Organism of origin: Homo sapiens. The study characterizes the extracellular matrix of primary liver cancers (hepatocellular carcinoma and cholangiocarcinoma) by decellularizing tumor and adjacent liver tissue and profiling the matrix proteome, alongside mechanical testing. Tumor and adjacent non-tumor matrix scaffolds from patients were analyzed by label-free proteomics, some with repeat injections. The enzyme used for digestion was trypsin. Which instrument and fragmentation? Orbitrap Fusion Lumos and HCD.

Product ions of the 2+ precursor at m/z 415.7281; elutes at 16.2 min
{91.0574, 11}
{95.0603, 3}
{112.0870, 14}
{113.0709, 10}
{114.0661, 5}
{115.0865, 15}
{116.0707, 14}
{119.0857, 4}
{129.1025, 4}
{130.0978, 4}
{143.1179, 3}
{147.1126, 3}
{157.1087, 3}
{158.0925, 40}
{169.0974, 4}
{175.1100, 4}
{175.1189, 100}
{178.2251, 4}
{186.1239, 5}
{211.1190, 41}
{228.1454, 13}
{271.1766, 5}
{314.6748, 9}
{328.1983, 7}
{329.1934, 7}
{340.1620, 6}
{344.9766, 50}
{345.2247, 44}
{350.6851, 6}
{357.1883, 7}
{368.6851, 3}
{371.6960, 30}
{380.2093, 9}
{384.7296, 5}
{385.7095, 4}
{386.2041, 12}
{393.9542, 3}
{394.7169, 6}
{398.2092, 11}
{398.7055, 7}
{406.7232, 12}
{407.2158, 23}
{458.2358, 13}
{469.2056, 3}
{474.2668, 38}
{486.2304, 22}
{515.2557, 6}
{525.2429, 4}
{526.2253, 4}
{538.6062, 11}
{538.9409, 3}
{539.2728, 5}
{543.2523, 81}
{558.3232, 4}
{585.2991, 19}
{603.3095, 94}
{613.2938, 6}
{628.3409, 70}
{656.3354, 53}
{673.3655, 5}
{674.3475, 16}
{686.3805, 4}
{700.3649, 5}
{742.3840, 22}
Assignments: {"y1": 175.12, "y3": 345.22, "y4": 474.27, "y5": 603.31, "y6++": 380.21, "b2": 228.15, "b3": 357.19, "b4": 486.23, "b5": 543.25, "b6": 656.34, "y1-H2O": 157.11, "y1-NH3": 158.09, "y2-NH3": 271.18, "y3-NH3": 328.20, "y5-H2O": 585.30, "y6-NH3": 742.38, "y6-NH3++": 371.70, "b2-NH3": 211.12, "b3-NH3": 340.16, "b4-NH3": 469.21, "b5-H2O": 525.24, "b5-NH3": 526.23, "a3": 329.19, "a4": 458.24, "a5": 515.26, "a6": 628.34, "prec-H2O++": 406.72, "prec-NH3++": 407.22, "imm. R-NH3": 112.09}
Hits: {"AREEGIR": "95%"}
Error: +1.2 ppm; Stretches of unproven order: none